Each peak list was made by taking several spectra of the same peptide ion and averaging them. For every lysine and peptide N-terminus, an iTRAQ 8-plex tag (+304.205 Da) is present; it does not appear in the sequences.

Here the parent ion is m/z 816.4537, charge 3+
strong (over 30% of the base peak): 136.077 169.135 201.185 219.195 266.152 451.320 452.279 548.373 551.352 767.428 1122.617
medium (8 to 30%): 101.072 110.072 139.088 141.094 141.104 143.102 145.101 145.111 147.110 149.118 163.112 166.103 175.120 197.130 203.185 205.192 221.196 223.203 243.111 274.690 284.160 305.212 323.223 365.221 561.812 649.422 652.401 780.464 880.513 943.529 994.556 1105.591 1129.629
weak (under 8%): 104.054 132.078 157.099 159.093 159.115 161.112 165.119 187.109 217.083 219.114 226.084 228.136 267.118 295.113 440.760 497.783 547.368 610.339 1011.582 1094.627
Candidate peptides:
  FVTDLNQPVSVYMTPK (0.99)
Modified residues: only the fixed ones; Formula: C98[13C]14H179N25[15N]2O31S; Source protein: Inosine-5'-monophosphate dehydrogenase (guaB, P0ADG7); Position in protein: 141-156; Organism: Escherichia coli; Residues whose order the peaks leave open: P8-V9, S10-V11
Labelled peaks: y2 = 548.37 | b7 = 1122.62 | internal PVS-18 = 266.15 | b4 = 767.43 | internal PV-28 = 169.14 | b1 = 452.28 | y1 = 451.32 | immonium Y = 136.08 | b2 = 551.35 | b6 = 994.56 | b5 = 880.51 | whole tag = 305.21 | y5 = 943.53 | y3 = 649.42 | internal PV = 197.13 | y4 = 780.46 | immonium Q = 101.07 | internal PVS = 284.16 | y2^2 = 274.69 | internal NQ = 243.11 | b3 = 652.40 | b7-17 = 1105.59 | y7 = 1129.63 | internal YM-28 = 267.12 | internal VS = 187.11 | a7 = 1094.63 | internal TD = 217.08 | internal LN = 228.14 | internal YM = 295.11 | immonium M = 104.05 | internal VS-28 = 159.12

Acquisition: Taxonomy: Escherichia coli. The data were collected using HCD fragmentation.